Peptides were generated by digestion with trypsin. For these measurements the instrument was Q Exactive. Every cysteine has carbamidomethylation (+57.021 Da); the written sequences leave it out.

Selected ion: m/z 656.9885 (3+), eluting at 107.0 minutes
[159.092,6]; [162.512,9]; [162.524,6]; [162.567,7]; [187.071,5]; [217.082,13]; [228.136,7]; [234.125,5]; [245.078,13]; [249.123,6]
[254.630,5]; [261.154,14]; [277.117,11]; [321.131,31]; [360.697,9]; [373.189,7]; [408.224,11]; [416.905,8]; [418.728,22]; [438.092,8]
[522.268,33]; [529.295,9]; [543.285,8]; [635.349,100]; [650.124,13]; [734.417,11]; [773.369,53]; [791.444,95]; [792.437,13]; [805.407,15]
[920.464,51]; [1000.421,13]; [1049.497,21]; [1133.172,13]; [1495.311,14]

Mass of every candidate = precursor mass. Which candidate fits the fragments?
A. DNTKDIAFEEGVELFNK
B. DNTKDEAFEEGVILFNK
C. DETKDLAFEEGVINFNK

Answer: C
b and y ions matched to peaks: 2 for A, 2 for B and 9 for C.

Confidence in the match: 99%
Fragment matches:
187.071  int(EG)
217.082  a2
228.136  int(IN)
245.078  b2
249.123  int(FE-CO)
261.154  y2
277.117  int(FE)
408.224  y3
522.268  y4
635.349  y5
734.417  y6
773.369  b7
791.444  y7
1049.497  b9